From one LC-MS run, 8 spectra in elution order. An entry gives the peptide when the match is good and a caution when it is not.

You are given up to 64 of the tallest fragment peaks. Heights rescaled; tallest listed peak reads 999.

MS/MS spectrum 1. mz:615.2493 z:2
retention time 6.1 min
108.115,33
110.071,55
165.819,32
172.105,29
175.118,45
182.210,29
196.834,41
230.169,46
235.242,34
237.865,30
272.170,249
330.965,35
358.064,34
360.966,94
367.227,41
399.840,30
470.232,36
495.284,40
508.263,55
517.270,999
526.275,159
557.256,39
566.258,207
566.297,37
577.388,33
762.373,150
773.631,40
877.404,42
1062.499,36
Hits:
1) [TMT6plex]-HQS[Phospho]ES[Phospho]PR 0.80
Observed mass: 1228.484 Da
Annotation:
110.071,H immonium
175.118,y1
230.169,tag ion
272.170,y2
367.227,b1
470.232,y4-H3PO4
495.284,b2
566.258,prec-H3PO4^2

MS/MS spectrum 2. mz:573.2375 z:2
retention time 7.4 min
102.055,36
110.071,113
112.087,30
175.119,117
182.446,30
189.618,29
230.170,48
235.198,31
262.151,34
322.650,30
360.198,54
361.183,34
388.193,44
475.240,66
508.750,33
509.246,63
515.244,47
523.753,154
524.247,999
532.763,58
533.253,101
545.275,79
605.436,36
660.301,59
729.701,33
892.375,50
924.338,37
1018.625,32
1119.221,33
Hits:
1) [TMT6plex]-AEDDGS[Phospho]SR 0.60
Observed mass: 1144.460 Da
Annotation:
102.055,E immonium
112.087,R-NH3 immonium
175.119,y1
230.170,tag ion
262.151,y2
388.193,y4-H3PO4
524.247,prec-H3PO4^2
545.275,b3
660.301,b4

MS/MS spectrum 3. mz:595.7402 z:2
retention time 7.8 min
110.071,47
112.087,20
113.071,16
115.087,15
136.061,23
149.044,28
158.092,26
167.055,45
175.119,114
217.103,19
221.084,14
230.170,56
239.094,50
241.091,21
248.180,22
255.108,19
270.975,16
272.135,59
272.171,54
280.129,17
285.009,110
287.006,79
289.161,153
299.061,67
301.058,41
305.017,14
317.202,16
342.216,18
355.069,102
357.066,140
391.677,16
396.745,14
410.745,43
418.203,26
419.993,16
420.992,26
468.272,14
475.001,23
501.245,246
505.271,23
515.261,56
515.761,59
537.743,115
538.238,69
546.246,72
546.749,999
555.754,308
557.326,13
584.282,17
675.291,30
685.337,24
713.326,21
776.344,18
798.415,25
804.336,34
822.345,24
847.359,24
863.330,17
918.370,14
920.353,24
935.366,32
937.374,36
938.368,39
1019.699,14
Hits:
1) [TMT6plex]-SC[Carbamidomethyl]S[Phospho]EENR 0.75
Observed mass: 1189.466 Da
Annotation:
112.087,R-NH3 immonium
158.092,y1-NH3
175.119,y1
230.170,tag ion
272.135,y2-NH3
289.161,y2
317.202,b1
418.203,y3
546.246,b3-H3PO4
546.749,prec-H3PO4^2
675.291,b4-H3PO4
804.336,b5-H3PO4
918.370,b6-H3PO4

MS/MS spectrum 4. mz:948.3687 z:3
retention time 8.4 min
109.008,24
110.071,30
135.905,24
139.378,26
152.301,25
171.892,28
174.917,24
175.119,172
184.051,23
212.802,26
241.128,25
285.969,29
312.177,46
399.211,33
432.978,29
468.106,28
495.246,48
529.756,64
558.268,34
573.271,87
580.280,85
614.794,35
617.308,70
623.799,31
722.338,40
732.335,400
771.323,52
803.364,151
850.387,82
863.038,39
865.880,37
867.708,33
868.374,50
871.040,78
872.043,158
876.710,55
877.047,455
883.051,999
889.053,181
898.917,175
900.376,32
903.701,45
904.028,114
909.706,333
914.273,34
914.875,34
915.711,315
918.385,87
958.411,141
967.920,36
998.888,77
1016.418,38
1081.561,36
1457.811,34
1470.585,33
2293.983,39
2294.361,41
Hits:
1) [TMT6plex]-GQSDDTRS[Phospho]TSS[Phospho]QGNDDTESSSHR 0.75
2) [TMT6plex]-GQSDDTRS[Phospho]TS[Phospho]SQGNDDTESSSHR 0.15
The fragments leave the site open.
Taxon: Danio rerio
Observed mass: 2842.084 Da
Annotation for the leading candidate:
110.071,H immonium
175.119,y1
312.177,y2
399.211,y3
495.246,b7^2
529.756,b8-H3PO4^2
573.271,y5
580.280,b9-H3PO4^2
617.308,b4
623.799,b10-H3PO4^2
732.335,b5
771.323,b12-H3PO4^2
803.364,y7
900.376,y8-H2O
915.711,prec-H3PO4^3
918.385,y8

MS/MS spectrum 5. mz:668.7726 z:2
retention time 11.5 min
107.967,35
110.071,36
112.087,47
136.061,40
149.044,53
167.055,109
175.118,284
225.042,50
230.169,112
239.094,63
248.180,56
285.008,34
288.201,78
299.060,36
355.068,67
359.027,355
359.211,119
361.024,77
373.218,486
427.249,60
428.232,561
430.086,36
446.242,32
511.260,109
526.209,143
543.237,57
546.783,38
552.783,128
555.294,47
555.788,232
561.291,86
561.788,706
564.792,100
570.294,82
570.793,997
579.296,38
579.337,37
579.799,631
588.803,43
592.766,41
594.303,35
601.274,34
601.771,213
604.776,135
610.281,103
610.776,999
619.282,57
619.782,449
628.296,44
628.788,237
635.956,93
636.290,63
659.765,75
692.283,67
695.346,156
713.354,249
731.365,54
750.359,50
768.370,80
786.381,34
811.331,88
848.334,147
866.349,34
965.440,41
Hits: none found
Observed mass: 1335.531 Da

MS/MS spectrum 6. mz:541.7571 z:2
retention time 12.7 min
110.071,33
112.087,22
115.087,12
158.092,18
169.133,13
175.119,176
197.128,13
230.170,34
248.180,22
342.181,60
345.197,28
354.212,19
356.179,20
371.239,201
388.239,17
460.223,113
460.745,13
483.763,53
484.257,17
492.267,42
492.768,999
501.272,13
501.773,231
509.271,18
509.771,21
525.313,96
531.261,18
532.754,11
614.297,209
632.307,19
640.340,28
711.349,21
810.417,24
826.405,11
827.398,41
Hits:
1) [TMT6plex]-DDAT[Phospho]PVR 0.90
Theoretical neutral mass: 1081.5008 Da
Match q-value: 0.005
Taxon: Danio rerio
Observed mass: 1081.500 Da
Annotation:
112.087,R-NH3 immonium
158.092,y1-NH3
169.133,internal PV-CO
175.119,y1
197.128,internal PV
230.170,tag ion
345.197,b1
354.212,y3-NH3
371.239,y3
460.223,b2
492.768,prec-H3PO4^2
525.313,y5-H3PO4
531.261,b3
532.754,prec-H2O^2
614.297,b4-H3PO4
640.340,y6-H3PO4
711.349,b5-H3PO4
810.417,b6-H3PO4

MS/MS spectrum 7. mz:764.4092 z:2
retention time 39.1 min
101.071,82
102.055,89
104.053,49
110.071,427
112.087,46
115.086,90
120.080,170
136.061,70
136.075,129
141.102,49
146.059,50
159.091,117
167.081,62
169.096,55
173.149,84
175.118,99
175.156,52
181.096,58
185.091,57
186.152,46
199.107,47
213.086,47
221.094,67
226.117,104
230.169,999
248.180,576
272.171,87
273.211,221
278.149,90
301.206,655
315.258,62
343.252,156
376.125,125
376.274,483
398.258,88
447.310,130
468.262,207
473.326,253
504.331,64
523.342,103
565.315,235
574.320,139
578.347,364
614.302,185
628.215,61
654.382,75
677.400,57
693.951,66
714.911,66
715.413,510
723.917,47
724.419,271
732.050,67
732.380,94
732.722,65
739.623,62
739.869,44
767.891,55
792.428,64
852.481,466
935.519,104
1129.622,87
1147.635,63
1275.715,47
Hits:
1) [TMT6plex]-APPT[Phospho]PTMFK[TMT6plex] 0.90
Theoretical neutral mass: 1526.7974 Da
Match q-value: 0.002
Taxon: Danio rerio
Observed mass: 1526.804 Da
Annotation:
104.053,M immonium
120.080,F immonium
181.096,internal PT-H2O
199.107,internal PT
230.169,tag ion
273.211,a1
301.206,b1
376.125,internal PPT[Phospho]
376.274,y1
398.258,b2
468.262,y6-H3PO4^2
523.342,y2
565.315,y8-H3PO4^2
578.347,b4-H3PO4
614.302,y8^2
654.382,y3
715.413,prec-H3PO4^2
852.481,y5
935.519,y6-H3PO4
1129.622,y8-H3PO4

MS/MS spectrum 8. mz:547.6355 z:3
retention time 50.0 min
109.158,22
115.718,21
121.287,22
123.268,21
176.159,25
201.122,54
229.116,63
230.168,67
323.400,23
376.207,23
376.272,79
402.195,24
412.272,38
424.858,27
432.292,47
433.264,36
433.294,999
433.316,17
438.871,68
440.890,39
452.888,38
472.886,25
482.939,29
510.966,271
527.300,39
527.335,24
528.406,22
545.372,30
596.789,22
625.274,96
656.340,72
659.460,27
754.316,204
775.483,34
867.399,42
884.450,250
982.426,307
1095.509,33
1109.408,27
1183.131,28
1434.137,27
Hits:
1) [TMT6plex]-S[Phospho]LDELDLLGK[TMT6plex] 0.99
Theoretical neutral mass: 1639.8839 Da
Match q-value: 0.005
Taxon: Danio rerio
Observed mass: 1639.885 Da
Annotation:
201.122,internal LD-CO
229.116,internal LD
230.168,tag ion
376.272,y1
412.272,b2-H3PO4
433.294,y2
527.300,b3-H3PO4
625.274,b3
656.340,b4-H3PO4
659.460,y4
754.316,b4
867.399,b5
884.450,b6-H3PO4
982.426,b6
1095.509,b7

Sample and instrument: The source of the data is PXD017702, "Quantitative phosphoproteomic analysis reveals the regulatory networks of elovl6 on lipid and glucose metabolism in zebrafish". The analysed material came from Danio rerio. Sample conditions: material: liver; extract: IMAC phosphopeptide enrichment; tmt mix: wild type and elovl6 knockout livers. The proteins were cleaved with trypsin. MS instrument: Q Exactive Plus | fragmentation: HCD.